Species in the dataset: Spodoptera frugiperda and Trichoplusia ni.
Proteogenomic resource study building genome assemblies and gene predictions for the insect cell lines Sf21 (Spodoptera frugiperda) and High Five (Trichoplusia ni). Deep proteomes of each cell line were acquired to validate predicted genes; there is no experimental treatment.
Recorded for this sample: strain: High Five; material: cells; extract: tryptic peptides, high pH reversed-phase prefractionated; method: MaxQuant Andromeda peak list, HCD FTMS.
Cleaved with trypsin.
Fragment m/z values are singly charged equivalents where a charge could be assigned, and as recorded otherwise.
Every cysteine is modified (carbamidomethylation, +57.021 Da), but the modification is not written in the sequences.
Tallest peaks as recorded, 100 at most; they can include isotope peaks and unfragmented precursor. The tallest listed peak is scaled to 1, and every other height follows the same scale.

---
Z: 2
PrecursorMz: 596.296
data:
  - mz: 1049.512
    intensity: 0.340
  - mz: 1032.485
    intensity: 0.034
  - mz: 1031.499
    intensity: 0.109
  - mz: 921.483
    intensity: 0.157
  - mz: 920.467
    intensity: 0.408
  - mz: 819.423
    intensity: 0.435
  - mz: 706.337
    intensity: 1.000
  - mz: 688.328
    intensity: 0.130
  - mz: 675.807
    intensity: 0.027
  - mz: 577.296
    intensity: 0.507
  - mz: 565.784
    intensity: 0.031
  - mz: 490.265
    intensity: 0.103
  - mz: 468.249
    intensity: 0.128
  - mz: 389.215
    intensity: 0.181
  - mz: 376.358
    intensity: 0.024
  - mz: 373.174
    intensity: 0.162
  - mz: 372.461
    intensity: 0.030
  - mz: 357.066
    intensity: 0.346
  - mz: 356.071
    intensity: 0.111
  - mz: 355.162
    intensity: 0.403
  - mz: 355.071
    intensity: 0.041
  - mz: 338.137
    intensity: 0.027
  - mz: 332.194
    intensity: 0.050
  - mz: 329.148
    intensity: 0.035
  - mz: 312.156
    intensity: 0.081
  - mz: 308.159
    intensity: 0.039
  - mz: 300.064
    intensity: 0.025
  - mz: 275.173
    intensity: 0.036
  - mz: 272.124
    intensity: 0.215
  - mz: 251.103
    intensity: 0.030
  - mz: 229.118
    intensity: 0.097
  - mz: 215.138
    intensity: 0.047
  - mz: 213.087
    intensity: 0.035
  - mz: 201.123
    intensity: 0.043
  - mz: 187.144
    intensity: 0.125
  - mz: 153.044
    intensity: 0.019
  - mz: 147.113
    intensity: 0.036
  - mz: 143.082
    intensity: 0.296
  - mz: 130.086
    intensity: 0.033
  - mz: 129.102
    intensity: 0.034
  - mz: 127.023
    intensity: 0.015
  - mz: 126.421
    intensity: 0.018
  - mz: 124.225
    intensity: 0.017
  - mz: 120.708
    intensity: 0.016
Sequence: [Carbamyl]-VETLESTGGGAK (0.80)
Neutral mass: 1190.577 Da
Peaks accounted for:
y8	706.337
y7	577.296
y9	819.423
y10	920.467
b3-18	355.162
y11	1049.512
b1	143.082
b2	272.124
y5	389.215
b3	373.174
y8-18	688.328
b4-18	468.249
int(TL-28)	187.144
y11-18	1031.499
y6	490.265
y4	332.194
int(TL)	215.138
y2-17	201.123
y1	147.113
y3	275.173
y1-18	129.102
y11-17	1032.485
y1-17	130.086